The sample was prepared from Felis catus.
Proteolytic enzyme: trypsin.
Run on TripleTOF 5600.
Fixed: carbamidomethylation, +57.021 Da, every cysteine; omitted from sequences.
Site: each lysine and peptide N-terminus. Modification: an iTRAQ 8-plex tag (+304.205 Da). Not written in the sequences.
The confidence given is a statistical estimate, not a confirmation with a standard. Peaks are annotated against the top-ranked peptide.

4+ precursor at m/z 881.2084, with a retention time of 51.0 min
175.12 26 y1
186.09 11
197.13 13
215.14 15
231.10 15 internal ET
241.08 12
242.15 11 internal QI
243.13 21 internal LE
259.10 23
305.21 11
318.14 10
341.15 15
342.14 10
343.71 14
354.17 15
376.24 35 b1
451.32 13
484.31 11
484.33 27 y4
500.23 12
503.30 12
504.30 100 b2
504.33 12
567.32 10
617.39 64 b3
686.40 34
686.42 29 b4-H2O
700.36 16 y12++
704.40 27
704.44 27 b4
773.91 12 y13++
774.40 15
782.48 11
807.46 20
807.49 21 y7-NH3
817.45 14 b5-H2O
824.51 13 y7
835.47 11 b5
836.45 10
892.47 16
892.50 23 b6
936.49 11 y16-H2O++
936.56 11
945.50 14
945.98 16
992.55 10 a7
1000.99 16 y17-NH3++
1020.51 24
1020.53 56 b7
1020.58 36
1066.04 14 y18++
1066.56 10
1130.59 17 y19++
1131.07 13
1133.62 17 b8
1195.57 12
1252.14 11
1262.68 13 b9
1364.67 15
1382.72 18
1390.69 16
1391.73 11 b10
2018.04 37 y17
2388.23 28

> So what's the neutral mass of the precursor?
The expression (m/z − 1.00728) × 4 evaluates to 3520.804 Da.

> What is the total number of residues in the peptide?
28 residues in total.

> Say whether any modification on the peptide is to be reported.
No, none.

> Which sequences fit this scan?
{"AQISMGQLEELQETLFSTEEEPSRPLVR": "99%"}

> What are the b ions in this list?
b1, b2, b3, b4, b5, b6, b7, b8, b9 and b10.

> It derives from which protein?
Alpha-carbonic anhydrase domain-containing protein (CA14, A0ABI8ABU2), residues 233 to 260.